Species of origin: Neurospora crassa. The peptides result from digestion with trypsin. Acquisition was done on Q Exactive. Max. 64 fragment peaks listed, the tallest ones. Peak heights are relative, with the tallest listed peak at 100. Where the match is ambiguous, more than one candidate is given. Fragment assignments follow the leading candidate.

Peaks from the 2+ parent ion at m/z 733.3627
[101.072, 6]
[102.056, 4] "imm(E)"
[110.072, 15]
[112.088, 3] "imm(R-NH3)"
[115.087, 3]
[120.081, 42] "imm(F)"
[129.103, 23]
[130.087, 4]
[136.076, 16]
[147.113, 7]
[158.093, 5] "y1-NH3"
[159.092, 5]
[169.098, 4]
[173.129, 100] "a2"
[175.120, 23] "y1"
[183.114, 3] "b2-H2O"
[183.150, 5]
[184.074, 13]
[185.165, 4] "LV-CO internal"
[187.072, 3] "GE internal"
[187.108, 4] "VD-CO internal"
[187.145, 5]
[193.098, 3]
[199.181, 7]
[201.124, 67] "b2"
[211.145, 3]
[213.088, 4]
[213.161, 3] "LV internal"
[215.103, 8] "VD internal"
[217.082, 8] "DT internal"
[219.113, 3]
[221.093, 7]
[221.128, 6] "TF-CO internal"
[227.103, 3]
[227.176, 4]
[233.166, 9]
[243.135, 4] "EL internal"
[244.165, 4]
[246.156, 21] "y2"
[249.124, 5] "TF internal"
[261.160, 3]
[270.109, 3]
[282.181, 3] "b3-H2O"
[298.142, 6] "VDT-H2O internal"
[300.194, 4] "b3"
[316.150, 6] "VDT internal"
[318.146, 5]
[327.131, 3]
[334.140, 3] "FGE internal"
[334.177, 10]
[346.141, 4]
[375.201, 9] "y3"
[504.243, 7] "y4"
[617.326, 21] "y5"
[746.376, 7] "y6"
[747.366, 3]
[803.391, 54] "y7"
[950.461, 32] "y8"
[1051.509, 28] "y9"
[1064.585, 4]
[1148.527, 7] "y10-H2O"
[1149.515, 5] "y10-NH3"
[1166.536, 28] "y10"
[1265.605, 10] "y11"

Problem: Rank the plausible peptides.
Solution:
* SLVDTFGELEEAR (0.99)

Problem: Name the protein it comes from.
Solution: NAD dependent epimerase/dehydratase (NCU00884, Q7SFE7), residues 398 to 410.